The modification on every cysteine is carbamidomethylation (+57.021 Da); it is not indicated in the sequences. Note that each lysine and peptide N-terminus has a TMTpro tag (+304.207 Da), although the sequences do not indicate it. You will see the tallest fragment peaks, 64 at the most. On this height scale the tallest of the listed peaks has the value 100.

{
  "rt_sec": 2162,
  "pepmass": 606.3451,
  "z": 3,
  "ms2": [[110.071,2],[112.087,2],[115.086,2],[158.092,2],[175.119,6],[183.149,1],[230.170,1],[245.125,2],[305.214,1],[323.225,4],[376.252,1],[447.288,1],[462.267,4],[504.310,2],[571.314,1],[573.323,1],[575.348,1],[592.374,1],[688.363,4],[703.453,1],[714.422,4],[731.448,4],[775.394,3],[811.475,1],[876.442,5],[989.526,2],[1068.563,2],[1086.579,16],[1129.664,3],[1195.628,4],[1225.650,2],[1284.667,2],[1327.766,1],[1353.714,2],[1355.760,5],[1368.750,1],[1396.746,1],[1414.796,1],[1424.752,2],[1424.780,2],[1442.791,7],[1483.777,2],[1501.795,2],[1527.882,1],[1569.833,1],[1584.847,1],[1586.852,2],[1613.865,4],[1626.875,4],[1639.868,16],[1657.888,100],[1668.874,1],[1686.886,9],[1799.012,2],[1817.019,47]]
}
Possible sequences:
1. AAGARPLTSPESLSR | near certain, 99%
Elemental formula: C71[13C]7H134N22[15N]2O25
Bond coverage: 12 of 14
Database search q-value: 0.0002
Residues whose order the peaks leave open: P10-E11, L13-S14
Annotated peaks:
* 175.119 = y1+
* 462.267 = y4+
* 688.363 = y6+
* 775.394 = y7+
* 876.442 = y8+
* 989.526 = y9+
* 1086.579 = y10+
* 376.252 = b1+
* 447.288 = b2+
* 504.310 = b3+
* 575.348 = b4+
* 731.448 = b5+
* 1129.664 = b9+
* 1355.760 = b11+
* 1442.791 = b12+
* 158.092 = y1-NH3+
* 245.125 = y2-NH3+
* 1068.563 = y10-H2O+
* 1225.650 = y11-NH3+
* 1353.714 = y13-NH3+
* 1424.752 = y14-NH3+
* 714.422 = b5-NH3+
* 811.475 = b6-NH3+
* 1424.780 = b12-H2O+
* 703.453 = a5+
* 1327.766 = a11+
* 1414.796 = a12+
* 1817.019 = precursor+
* 112.087 = immonium R-NH3
* 305.214 = cleaved tag

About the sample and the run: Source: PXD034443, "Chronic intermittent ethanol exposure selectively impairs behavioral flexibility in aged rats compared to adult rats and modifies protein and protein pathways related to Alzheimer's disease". organism=Rattus norvegicus. Conditions of this sample: material: hippocampus; time: aged (70 weeks old at start); tmt mix: ethanol gavage and water gavage rats; fraction: 1. Peptides were produced with trypsin as the protease. Instrument: Q Exactive HF.